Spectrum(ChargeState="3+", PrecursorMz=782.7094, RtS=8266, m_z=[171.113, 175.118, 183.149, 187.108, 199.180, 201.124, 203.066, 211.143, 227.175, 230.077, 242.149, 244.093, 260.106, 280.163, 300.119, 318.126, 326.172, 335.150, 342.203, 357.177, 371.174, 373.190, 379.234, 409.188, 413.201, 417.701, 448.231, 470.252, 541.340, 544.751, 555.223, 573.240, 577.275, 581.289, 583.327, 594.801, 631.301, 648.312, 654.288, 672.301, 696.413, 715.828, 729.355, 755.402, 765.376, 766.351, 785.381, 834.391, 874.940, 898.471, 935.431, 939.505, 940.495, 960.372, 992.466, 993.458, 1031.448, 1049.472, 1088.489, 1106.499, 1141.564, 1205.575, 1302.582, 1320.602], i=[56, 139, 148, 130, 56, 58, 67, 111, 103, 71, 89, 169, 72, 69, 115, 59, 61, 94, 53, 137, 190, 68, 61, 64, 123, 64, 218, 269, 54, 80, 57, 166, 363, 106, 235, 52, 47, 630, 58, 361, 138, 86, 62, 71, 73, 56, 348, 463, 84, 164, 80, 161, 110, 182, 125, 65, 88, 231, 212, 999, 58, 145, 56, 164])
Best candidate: SDPLC[Carbamidomethyl]VLLQDVGGGTWAELC[Carbamidomethyl]R (confident)
Modifications: carbamidomethylation on C5 and carbamidomethylation on C20 | Monoisotopic mass: 2345.1144 Da | Precursor mass error: -3.4 ppm | Backbone bonds with an ion: 19 of 20 | Protein: Copine-1 (LOC100756430, A0A9J7H1G1) | Location: 952-972 | Neutral mass: 2345.106 Da | Order taken from the database: S1-D2
Fragment assignments:
175.118: y1
183.149: int(PL-CO)
199.180: int(LL-CO)
203.066: b2
211.143: int(PL)
227.175: int(LL)
242.149: int(LQ)
244.093: int(QD)
260.106: int(C[Carbamidomethyl]V)
300.119: b3
318.126: y2-NH3
326.172: int(DPL)
335.150: y2
357.177: int(LQD)
371.174: int(PLC[Carbamidomethyl])
373.190: int(LC[Carbamidomethyl]V)
409.188: y6-NH3 2+
413.201: b4
417.701: y6 2+
448.231: y3
544.751: y10-H2O 2+
555.223: b5-H2O
573.240: b5
577.275: y4
583.327: int(PLC[Carbamidomethyl]VL)
648.312: y5
654.288: b6-H2O
672.301: b6
696.413: int(PLC[Carbamidomethyl]VLL)
715.828: y13-H2O 2+
785.381: b7
834.391: y6
898.471: b8
935.431: y7
992.466: y8
1049.472: y9
1088.489: y10-H2O
1106.499: y10
1141.564: b10
1205.575: y11
1302.582: y12-H2O
1320.602: y12

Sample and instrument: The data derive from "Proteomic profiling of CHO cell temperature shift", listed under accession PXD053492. Sample source (organism): Cricetulus griseus. Recorded for this sample: strain: CHO-K1 (monoclonal antibody producing); material: cells; medium: SFM-II; treatment: temperature shift to 31 °C. The digesting enzyme was trypsin. Instrument: Orbitrap Eclipse (fragmentation by HCD).